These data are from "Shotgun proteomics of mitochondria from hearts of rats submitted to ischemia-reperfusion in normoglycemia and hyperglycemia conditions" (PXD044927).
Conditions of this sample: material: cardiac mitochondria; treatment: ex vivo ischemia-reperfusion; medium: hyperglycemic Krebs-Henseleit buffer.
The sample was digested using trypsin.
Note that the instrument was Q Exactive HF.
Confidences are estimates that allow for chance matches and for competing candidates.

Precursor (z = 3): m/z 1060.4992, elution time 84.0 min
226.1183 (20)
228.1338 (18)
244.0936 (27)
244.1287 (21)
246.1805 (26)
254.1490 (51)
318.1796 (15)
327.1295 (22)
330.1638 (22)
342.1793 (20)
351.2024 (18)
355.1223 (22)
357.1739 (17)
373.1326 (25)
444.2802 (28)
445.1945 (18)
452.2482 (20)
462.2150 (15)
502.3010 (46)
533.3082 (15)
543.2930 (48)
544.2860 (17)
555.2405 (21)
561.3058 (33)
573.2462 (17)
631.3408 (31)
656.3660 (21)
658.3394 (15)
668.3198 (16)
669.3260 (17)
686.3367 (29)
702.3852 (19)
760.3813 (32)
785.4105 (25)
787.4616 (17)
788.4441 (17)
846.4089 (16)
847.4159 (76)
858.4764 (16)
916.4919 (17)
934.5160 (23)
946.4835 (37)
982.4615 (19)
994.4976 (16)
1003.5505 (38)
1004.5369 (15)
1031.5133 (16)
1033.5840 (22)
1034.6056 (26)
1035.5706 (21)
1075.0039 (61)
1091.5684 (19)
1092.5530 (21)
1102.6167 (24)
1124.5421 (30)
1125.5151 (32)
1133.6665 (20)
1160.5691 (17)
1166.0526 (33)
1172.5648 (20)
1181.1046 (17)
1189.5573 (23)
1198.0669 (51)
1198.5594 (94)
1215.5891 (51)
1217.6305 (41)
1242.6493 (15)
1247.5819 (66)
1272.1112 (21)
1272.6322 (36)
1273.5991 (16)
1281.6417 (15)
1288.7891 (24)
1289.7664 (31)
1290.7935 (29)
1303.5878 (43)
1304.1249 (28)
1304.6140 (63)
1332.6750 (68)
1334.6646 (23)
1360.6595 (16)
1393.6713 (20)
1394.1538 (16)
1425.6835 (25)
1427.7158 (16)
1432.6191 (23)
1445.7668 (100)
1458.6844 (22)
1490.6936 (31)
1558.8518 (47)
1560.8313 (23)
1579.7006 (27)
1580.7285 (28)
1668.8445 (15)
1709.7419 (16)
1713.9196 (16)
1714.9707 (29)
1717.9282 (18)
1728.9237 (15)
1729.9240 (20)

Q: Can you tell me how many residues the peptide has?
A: 27 residues in total.

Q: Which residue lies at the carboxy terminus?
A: K, lysine.

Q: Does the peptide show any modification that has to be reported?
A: Yes, it has oxidation on M8 and N-ethylmaleimide on C17.

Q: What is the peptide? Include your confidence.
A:
  SLEDQLVM[Oxidation]VGQRVEFEC[Nethylmaleimide]EVSEEGAQVK, high

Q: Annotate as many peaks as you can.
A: {"246.1805": "y2", "330.1638": "b3", "445.1945": "b4", "502.3010": "y5", "555.2405": "b5-H2O", "573.2462": "b5", "631.3408": "y6", "658.3394": "a6", "668.3198": "b6-H2O", "686.3367": "b6", "760.3813": "y7", "785.4105": "b7", "847.4159": "y8", "946.4835": "y9", "982.4615": "y16^2", "1031.5133": "b9", "1075.0039": "y18^2", "1124.5421": "y19^2", "1166.0526": "y20-CH4SO^2", "1189.5573": "y20-NH3^2", "1198.0669": "y20^2", "1198.5594": "b11-H2O", "1215.5891": "y21-CH4SO^2", "1247.5819": "y21^2", "1303.5878": "y11", "1304.1249": "y22^2", "1393.6713": "y24-CH4SO^2", "1425.6835": "y24^2", "1432.6191": "y12", "1579.7006": "y13"}